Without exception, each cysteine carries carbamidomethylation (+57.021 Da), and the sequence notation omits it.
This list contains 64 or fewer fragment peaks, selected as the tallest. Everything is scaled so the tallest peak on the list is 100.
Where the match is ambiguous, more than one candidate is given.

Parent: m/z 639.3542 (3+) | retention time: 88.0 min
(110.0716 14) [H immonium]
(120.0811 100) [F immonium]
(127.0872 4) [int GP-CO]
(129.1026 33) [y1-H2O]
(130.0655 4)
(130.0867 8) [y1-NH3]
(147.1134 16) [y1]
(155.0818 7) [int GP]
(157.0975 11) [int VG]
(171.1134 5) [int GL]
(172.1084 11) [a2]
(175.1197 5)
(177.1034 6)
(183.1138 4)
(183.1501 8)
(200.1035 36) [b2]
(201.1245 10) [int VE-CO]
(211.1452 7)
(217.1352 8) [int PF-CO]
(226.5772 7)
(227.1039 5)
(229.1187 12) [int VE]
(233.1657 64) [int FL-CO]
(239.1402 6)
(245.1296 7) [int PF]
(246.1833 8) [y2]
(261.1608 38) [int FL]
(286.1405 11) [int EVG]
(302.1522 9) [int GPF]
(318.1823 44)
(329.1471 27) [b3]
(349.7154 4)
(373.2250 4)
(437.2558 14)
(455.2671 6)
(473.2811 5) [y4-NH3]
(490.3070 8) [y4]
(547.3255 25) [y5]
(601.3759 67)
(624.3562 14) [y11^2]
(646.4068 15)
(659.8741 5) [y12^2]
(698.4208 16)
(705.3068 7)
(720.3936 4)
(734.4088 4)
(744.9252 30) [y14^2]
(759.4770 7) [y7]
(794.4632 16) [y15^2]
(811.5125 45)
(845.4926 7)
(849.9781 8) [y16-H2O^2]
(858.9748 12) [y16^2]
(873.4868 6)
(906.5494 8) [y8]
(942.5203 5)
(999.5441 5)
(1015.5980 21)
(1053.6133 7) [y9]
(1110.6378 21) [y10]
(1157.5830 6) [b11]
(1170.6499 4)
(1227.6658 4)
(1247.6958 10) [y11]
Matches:
  (carb)-GVEVGLAHGFFLVGPFVK	0.85
PTMs: carbamylation on the N-terminus | Calculated mass: 1915.0356 Da | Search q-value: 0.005 | Residues the ladder does not order: G1-V2, G5-L6, L12-V13, P15-F16

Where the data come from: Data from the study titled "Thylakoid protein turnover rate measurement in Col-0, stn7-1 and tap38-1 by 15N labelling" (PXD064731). The sample was obtained from Arabidopsis thaliana. Sample conditions: strain: Col-0; genotype: wild type; treatment: 15N metabolic labelling. The digest was prepared with trypsin. The spectra come from Orbitrap Exploris 240, and fragmentation was by HCD.